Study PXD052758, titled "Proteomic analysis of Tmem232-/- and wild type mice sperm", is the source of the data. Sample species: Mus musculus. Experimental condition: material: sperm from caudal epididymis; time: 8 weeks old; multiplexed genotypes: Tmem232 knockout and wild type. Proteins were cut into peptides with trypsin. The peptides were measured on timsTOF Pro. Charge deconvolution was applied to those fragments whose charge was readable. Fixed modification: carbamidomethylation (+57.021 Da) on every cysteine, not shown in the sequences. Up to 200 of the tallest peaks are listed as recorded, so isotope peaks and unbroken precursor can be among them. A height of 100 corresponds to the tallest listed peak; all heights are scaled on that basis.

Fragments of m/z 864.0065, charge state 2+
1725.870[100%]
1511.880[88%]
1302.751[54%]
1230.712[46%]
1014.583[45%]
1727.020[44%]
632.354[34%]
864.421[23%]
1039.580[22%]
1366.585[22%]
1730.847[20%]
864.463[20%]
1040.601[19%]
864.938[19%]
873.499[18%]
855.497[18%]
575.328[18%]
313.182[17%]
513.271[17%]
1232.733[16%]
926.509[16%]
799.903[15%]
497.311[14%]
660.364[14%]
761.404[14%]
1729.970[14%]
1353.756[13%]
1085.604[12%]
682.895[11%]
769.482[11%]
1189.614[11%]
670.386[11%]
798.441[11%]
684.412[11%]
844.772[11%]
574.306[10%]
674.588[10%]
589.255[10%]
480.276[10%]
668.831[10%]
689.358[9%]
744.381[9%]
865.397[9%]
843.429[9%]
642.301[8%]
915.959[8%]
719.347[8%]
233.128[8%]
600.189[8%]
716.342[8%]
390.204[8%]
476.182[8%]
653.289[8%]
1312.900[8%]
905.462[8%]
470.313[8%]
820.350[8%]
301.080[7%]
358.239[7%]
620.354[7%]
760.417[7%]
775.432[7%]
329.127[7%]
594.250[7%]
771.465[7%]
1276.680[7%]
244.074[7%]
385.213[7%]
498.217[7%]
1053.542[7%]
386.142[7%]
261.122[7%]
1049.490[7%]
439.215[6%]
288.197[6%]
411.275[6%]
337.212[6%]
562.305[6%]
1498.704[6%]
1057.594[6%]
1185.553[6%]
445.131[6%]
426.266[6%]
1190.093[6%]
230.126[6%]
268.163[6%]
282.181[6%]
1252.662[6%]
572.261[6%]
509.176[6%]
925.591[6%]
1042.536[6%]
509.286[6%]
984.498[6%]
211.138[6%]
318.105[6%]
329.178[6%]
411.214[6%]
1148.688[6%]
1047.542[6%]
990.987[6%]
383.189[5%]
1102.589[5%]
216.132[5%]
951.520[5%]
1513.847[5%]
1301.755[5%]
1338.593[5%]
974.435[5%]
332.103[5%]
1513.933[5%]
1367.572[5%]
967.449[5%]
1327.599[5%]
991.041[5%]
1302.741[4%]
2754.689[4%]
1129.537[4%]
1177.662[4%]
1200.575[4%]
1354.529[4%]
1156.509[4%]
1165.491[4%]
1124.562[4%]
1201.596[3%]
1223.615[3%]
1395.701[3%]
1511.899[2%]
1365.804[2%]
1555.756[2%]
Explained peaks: y14 1511.880, y11 1230.712, y6 632.354, y8 873.499, prec-17(2+) 855.497, y5 575.328, b3 313.182, b5 497.311, b5-17 480.276, y7 760.417, b4 426.266, internal PIA 282.181, b2 216.132, y12 1301.755
Hits: {"SKPIAPIFLQGLSDLK": "90%"}
PTMs: none | Elemental formula: C81H135N19O22 | Share of listed intensity explained: 20% | Bond coverage: 8 of 15 | Protein's organism: Mus musculus